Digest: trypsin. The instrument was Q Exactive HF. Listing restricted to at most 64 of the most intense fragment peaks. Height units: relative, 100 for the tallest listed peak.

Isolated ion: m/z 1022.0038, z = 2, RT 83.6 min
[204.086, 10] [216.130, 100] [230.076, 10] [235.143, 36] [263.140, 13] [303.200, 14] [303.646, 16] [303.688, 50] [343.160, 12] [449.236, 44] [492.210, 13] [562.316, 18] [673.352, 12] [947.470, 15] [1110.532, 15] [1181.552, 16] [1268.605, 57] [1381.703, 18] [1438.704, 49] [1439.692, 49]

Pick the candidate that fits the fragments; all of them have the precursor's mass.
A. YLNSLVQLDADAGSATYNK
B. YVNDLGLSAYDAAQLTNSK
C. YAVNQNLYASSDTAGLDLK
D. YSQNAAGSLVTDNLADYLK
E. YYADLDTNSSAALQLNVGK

Option B, YVNDLGLSAYDAAQLTNSK. The b and y ion matches total 0 for A, 9 for B, 0 for C, 0 for D and 1 for E.

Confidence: 99%
Peak annotations: 216.130 (y2-H2O), 230.076 (int. ND), 235.143 (a2), 263.140 (b2), 343.160 (int. NDL), 449.236 (y4), 492.210 (b4), 562.316 (y5), 673.352 (y6-NH3), 947.470 (y9), 1110.532 (y10), 1181.552 (y11), 1268.605 (y12), 1381.703 (y13), 1438.704 (y14)